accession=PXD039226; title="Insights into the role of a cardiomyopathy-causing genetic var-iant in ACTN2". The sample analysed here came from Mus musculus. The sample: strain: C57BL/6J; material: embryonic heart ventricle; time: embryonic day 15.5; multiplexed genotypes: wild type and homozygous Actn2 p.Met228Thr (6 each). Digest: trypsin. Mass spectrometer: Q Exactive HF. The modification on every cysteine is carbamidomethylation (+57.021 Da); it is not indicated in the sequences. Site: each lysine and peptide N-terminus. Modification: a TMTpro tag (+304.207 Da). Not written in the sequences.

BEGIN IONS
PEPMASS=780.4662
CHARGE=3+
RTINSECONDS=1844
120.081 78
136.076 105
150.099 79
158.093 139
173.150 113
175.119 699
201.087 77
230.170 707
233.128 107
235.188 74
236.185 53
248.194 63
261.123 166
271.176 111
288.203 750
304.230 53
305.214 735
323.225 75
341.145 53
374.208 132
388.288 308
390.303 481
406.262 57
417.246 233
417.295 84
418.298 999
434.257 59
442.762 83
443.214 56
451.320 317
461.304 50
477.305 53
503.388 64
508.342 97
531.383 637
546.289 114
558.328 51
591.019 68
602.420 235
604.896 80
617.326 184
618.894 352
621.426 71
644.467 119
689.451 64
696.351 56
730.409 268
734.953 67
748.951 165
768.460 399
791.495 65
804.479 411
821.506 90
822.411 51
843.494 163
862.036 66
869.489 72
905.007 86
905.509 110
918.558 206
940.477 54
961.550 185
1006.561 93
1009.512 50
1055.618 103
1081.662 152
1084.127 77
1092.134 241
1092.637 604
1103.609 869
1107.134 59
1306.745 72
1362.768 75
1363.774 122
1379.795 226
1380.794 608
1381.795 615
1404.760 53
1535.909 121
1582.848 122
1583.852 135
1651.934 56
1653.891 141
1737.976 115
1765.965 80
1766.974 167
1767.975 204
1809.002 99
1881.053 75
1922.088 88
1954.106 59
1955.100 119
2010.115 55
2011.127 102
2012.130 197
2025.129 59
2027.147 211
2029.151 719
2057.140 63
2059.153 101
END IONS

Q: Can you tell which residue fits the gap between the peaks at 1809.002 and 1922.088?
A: The spacing of 113.086 matches leucine or isoleucine (L/I), whose residue mass is 113.084.

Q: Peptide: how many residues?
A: 15 residues in total.

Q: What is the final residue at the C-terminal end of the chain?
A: Arginine (R)

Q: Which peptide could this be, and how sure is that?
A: ILASDKPYILAEELR - 99%

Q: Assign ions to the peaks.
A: y1+ = 175.119, y2+ = 288.203, y3+ = 417.246, y4+ = 546.289, y5+ = 617.326, y6+ = 730.409, y7+ = 843.494, y8+ = 1006.561, y9+ = 1103.609, y10+ = 1535.909, y10++ = 768.460, y12+ = 1737.976, y12++ = 869.489, y13+ = 1809.002, y13++ = 905.007, y14+ = 1922.088, y14++ = 961.550, b1+ = 418.298, b2+ = 531.383, b3+ = 602.420, b4+ = 689.451, b5+ = 804.479, b6++ = 618.894, b8++ = 748.951, b10++ = 862.036, y1-NH3+ = 158.093, y2-NH3+ = 271.176, a1+ = 390.303, a2+ = 503.388, int AE = 201.087, int PY-CO = 233.128, int PY = 261.123, int PYI = 374.208, int LAEE = 443.214, int PYILA = 558.328, Y immonium = 136.076, tag ion = 305.214, y13++ M+1 = 905.509

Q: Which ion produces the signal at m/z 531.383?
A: It is b2+ at m/z 531.383: the first 2 residues (IL), charge 1+.

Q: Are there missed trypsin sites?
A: No missed sites.

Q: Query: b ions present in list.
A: b1, b2, b3, b4, b5, b6, b8 and b10.